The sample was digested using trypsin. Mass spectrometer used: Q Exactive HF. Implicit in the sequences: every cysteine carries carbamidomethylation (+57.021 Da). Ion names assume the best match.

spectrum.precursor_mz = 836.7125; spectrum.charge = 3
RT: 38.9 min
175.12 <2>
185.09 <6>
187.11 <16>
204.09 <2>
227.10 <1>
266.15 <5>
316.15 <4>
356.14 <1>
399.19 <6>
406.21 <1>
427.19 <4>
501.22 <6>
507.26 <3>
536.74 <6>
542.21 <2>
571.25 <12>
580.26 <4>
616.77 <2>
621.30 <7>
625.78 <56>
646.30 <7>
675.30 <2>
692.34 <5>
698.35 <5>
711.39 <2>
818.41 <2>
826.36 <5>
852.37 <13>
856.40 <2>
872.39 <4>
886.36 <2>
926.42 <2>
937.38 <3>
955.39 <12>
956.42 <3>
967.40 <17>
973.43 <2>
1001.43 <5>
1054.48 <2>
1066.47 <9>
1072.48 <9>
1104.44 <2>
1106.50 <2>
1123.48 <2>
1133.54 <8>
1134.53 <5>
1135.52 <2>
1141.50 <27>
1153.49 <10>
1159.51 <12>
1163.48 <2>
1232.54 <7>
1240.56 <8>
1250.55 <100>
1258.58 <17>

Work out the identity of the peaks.
185.09 = PS internal; 187.11 = b2; 227.10 = PE internal; 316.15 = b3; 356.14 = PEE internal; 399.19 = PSVD internal; 406.21 = y3; 501.22 = b9^2; 507.26 = y4; 536.74 = b10^2; 571.25 = b11-18^2; 580.26 = b11^2; 616.77 = y11-18^2; 621.30 = y5; 625.78 = y11^2; 646.30 = b6; 692.34 = y6; 852.37 = y7; 872.39 = b8; 967.40 = y8; 1066.47 = y9; 1072.48 = b10; 1141.50 = b11-18; 1153.49 = y10; 1159.51 = b11; 1232.54 = y11-18; 1240.56 = b12-18; 1250.55 = y11; 1258.58 = b12

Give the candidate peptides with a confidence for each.
1) SVESKDPEEASVPSVDCANTCVK (0.99)

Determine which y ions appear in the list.
y3, y4, y5, y6, y7, y8, y9, y10 and y11.